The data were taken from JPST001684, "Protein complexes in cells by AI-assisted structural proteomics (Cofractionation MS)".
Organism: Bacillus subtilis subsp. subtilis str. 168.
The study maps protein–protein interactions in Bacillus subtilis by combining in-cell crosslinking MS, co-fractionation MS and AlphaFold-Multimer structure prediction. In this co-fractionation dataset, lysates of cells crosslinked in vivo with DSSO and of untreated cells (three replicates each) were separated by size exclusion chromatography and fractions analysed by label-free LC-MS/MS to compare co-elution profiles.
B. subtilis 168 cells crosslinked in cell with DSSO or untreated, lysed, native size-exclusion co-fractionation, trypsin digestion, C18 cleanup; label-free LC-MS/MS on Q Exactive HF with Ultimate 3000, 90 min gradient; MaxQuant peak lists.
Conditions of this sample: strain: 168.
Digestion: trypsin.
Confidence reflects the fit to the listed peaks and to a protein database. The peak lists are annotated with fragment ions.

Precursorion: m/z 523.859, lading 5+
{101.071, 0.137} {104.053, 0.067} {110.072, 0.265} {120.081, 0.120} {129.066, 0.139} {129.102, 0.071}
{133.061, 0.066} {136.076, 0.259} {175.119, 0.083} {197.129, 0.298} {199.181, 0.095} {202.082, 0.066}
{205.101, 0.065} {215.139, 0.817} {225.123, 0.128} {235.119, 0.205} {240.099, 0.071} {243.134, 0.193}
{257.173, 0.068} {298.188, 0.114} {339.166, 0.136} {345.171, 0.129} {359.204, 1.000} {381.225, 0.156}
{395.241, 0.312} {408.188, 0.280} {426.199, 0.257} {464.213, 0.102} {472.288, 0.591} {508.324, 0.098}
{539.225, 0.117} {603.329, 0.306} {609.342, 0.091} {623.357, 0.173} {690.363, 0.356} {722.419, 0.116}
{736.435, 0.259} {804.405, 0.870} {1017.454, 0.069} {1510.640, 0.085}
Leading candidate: unknown
Neutral mass: 2614.259 Da